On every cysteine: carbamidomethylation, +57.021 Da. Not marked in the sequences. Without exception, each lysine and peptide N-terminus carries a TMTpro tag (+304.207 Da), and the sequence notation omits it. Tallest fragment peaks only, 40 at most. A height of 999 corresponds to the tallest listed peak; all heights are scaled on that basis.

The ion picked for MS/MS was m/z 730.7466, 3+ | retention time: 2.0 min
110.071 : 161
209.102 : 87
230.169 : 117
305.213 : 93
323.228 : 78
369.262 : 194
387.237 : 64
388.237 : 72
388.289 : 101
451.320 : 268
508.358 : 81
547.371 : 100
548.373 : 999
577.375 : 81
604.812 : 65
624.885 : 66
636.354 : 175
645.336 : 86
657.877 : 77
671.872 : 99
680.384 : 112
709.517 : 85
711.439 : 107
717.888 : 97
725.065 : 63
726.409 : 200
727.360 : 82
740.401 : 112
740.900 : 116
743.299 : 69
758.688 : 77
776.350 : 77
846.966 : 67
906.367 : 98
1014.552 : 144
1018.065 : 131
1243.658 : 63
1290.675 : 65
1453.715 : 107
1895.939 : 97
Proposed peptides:
#1 KPYCNAHYPK | high, 99%
PTMs: only the fixed ones | Formula: C82[13C]21H159N19[15N]6O24S | Calculated monoisotopic mass: 2189.2237 Da | Precursor mass error: -2.6 ppm | Share of listed intensity explained: 55% | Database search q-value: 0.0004
Annotation: [(451.320, "y1 +K"), (548.373, "y2 +P"), (711.439, "y3 +Y"), (1453.715, "y9"), (727.360, "y9++"), (369.262, "b1++ +K"), (636.354, "b5++"), (671.872, "b6++ +A"), (740.401, "b7++ +H"), (709.517, "a1"), (725.065, "precursor-NH3+++"), (209.102, "internal AH"), (110.071, "Imm-H"), (305.213, "tag ion"), (740.900, "b7++ 13C")]

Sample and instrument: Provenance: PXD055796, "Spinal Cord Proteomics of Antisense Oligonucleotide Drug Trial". Sample from Homo sapiens. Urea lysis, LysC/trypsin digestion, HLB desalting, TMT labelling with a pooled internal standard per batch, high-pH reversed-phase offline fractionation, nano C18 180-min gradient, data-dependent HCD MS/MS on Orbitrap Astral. The proteins were cleaved with trypsin. For these measurements the instrument was Orbitrap Astral and fragmentation was done by HCD.